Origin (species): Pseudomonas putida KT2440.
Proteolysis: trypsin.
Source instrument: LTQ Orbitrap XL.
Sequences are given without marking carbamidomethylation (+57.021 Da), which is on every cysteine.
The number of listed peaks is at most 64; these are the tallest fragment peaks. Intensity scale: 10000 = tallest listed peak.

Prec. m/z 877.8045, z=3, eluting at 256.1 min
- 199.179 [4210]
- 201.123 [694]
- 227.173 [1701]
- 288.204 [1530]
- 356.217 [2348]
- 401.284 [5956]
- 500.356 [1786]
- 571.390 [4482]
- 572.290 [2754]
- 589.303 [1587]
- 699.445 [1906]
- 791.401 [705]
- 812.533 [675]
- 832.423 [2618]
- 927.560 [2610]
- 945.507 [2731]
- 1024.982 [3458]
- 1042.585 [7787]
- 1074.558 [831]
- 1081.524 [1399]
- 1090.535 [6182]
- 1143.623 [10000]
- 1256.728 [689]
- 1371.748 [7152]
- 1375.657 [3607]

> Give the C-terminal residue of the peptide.
R, arginine.

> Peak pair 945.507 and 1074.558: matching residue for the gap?
The separation is 129.051, consistent with glutamate (E) at residue mass 129.043.

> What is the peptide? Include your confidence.
- FRGLDVGSIESVDLTDDLQAVLLR - high, 99%

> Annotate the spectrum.
| m/z | ion |
|---|---|
| 199.179 | internal-LL-CO |
| 201.123 | internal-SI |
| 227.173 | internal-LL |
| 288.204 | y2 |
| 401.284 | y3 |
| 500.356 | y4 |
| 571.390 | y5 |
| 572.290 | b5-NH3 |
| 589.303 | b5 |
| 699.445 | y6 |
| 812.533 | y7 |
| 832.423 | b8 |
| 927.560 | y8 |
| 945.507 | b9 |
| 1042.585 | y9 |
| 1074.558 | b10 |
| 1143.623 | y10 |
| 1256.728 | y11 |
| 1371.748 | y12 |

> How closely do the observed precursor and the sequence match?
Error in ppm: 0.0 (calculated m/z 877.8045).

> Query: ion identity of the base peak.
That peak, m/z 1143.623, is y10: the last 10 residues (TDDLQAVLLR), charge 1+.

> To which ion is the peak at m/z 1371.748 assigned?
At m/z 1371.748: y12, corresponding to the last 12 residues (DLTDDLQAVLLR), charge 1+.